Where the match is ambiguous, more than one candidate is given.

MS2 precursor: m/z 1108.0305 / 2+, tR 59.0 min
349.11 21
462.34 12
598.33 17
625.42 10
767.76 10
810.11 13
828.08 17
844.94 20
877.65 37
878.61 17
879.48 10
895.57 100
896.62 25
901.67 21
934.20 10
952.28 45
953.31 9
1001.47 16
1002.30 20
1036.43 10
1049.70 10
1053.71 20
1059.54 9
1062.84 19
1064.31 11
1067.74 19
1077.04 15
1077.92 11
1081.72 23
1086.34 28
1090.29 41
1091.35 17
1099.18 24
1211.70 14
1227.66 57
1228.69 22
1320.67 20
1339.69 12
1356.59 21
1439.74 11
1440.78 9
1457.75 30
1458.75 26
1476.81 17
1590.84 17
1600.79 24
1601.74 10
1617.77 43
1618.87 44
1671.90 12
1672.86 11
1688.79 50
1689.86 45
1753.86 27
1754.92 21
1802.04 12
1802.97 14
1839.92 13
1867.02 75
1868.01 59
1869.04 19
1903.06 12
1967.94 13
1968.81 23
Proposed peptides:
#1 VNVTLAC(cam)TEC(cam)GDRNYITTK: secure
Modifications: carbamidomethylation on C7 and carbamidomethylation on C10; Formula: C91H151N27O33S2; Precursor mass error: +2.5 ppm; Observed mass: 2214.046 Da
Peak annotations: y(4)+ (462.34); b(6)+ (598.33); y(5)+ (625.42); y(14)++ (844.94); b(15)++ (877.65); y(7)+ (895.57); y(7)+ M+1 (896.62); y(15)++ (901.67); b(16)++ (934.20); y(16)++ (952.28); y(17)++ (1001.47); y(18)-H2O++ or y(9)-H2O+ (1049.70); y(9)+ (1067.74); prec-H2O++ (1099.18); y(10)+ (1227.66); y(10)+ M+1 (1228.69); b(12)+ (1320.67); y(11)-NH3+ (1339.69); y(11)+ (1356.59); y(12)-H2O+ (1439.74); y(12)-H2O+ M+1 (1440.78); y(12)+ (1457.75); b(13)+ (1476.81); b(14)+ (1590.84); y(13)-NH3+ (1600.79); y(13)-NH3+ M+1 (1601.74); y(13)+ (1617.77); y(13)+ M+1 (1618.87); y(14)+ (1688.79); y(14)+ M+1 (1689.86); b(15)+ (1753.86); b(15)+ M+1 (1754.92); b(16)+ (1867.02); b(16)+ M+1 (1868.01); y(16)+ (1903.06); b(17)+ (1967.94)

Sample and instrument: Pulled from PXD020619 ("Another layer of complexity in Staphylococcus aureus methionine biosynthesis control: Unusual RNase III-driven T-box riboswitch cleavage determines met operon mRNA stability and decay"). The sample originates from Staphylococcus aureus subsp. aureus str. Newman. Sample details: strain: Newman; material: cells; medium: chemically defined medium without methionine; treatment: methionine addition after methionine deprivation; dose: 10 mM methionine; time: 240 min after methionine addition; method: Orbitrap Elite, label-free. Enzymatic digestion was performed using trypsin. Peptide fragmentation: CID. MS2 resolution: low (0.5 m/z tolerance).